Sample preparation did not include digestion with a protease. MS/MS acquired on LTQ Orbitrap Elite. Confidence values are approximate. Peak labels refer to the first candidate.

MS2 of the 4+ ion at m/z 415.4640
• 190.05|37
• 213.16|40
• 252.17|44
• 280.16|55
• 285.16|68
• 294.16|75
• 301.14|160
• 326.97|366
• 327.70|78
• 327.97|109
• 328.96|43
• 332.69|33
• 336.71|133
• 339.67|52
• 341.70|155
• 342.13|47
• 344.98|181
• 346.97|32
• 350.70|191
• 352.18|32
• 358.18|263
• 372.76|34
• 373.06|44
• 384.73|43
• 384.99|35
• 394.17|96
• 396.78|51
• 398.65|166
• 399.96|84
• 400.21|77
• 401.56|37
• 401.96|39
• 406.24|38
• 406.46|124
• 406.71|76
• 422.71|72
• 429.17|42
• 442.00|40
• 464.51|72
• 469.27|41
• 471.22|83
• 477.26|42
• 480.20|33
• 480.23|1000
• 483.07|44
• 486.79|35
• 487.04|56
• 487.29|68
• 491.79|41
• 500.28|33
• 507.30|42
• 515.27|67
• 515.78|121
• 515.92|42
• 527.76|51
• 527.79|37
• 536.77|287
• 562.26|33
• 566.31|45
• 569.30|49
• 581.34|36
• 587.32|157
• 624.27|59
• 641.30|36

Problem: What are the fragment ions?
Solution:
- b5-H2O²⁺, 285.16
- b5²⁺, 294.16
- b6-H2O²⁺, 341.70
- b6²⁺, 350.70
- y10³⁺, 358.18
- y8²⁺, 422.71
- y4, 429.17
- y9-H2O²⁺, 471.22
- y9²⁺, 480.23
- b4, 500.28
- y14³⁺, 515.92
- y10-H2O²⁺, 527.76
- y10²⁺, 536.77
- b10²⁺, 566.31
- b5-H2O, 569.30
- b5, 587.32

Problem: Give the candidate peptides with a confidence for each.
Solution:
1) IRETSLDTKSVSEGH | 99%

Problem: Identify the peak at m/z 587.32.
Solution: The m/z 587.32 peak is b5, meaning the first 5 residues (IRETS), charge 1+.

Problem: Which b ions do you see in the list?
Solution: b4, b5, b6 and b10.

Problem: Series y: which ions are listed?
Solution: y4, y8, y9, y10 and y14.